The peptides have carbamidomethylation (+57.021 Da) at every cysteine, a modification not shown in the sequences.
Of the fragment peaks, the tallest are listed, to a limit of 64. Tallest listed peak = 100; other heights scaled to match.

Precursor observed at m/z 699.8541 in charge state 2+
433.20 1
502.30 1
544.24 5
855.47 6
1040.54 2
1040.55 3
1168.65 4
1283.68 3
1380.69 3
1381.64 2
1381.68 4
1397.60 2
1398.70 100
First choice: DDKGQPQQVVER
Posterior probability: 0.90
Modified residues: none; Mass error: +2.7 ppm; Share of listed intensity explained: 90%; Bonds covered: 5 of 11; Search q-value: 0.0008; Precursor neutral mass: 1397.694 Da; Order not shown by the fragments: G4-Q5, P6-Q8, V9-R12
Fragment assignments: {"y4": 502.30, "b5": 544.24, "y7": 855.47, "y9": 1040.55, "y10": 1168.65, "y11": 1283.68, "prec": 1398.70}

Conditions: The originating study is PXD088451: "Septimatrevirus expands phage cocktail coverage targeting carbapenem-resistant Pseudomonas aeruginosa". Digested with trypsin. Measured on timsTOF HT.